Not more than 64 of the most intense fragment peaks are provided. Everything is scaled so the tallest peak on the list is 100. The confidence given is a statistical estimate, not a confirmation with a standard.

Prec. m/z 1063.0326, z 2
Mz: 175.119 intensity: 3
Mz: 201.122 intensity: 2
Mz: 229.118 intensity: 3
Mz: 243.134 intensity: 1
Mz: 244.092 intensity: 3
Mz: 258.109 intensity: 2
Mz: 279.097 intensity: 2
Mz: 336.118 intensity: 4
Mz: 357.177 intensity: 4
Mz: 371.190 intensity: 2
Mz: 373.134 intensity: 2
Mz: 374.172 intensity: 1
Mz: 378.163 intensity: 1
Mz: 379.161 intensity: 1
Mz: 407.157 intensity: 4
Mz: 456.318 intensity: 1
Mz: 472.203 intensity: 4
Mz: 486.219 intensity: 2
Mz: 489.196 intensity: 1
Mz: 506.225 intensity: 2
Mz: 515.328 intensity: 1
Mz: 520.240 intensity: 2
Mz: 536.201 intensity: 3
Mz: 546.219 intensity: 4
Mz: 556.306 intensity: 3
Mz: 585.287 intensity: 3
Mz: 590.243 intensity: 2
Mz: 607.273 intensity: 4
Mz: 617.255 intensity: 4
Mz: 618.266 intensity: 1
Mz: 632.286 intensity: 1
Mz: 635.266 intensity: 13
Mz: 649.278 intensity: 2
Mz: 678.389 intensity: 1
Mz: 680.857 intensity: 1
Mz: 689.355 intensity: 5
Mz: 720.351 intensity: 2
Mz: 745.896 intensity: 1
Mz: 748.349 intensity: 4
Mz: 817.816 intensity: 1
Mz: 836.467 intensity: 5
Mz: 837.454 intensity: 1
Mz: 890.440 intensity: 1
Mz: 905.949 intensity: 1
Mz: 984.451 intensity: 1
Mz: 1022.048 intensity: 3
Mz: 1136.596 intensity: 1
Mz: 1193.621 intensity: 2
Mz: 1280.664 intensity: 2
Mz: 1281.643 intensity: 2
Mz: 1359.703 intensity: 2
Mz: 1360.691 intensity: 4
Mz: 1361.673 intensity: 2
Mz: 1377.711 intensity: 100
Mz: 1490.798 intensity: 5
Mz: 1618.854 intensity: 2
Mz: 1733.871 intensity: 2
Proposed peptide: EVYDGAIPSGNSVSAYNLIR (prob. 0.99)
Modifications: none
Chemical formula: C93H145N25O32
Monoisotopic mass: 2124.0487 Da
Mass error: +0.9 ppm
Intensity explained: 81%
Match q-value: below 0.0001
From protein: Spermatogenesis-associated protein 20-like TRX domain-containing protein (aq_2146, O67902)
Protein positions: 544-563
Observed mass: 2124.051 Da
Stretches of unproven order: E1-V2, G5-A6, N11-V13, S14-A15, N17-I19
Assigned peaks: y1 at 175.119, y4 at 515.328, y5 at 678.389, y7 at 836.467, y10 at 1136.596, y11 at 1193.621, y12 at 1280.664, y13 at 1377.711, y13^2+ at 689.355, y14 at 1490.798, y14^2+ at 745.896, y16 at 1618.854, y17 at 1733.871, b2 at 229.118, b6 at 635.266, b7 at 748.349, y13-H2O at 1359.703, y13-NH3 at 1360.691, y13-NH3^2+ at 680.857, b3-H2O at 374.172, b4-H2O at 489.196, b5-H2O at 546.219, b6-H2O at 617.255, a2 at 201.122, a6 at 607.273, a7 at 720.351, int. DGA at 244.092, int. YD at 279.097, int. YDG at 336.118, int. DGAI at 357.177, int. VYD at 378.163, int. YDGA at 407.157

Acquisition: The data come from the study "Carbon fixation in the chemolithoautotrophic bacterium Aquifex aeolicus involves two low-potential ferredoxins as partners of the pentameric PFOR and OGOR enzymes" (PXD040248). Organism: Aquifex aeolicus. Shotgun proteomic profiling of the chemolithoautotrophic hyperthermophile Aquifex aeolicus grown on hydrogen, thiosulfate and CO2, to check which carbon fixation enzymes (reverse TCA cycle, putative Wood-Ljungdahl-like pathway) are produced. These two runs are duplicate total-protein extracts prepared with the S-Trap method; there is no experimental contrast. Experimental condition: strain: VF5; material: cells; medium: SME mineral medium with thiosulfate under H2/CO2; time: late exponential phase; extract: total protein extract (5% SDS), S-Trap digestion. Digestion enzyme: trypsin. The measurements used Q Exactive as the mass spectrometer and HCD for fragmentation.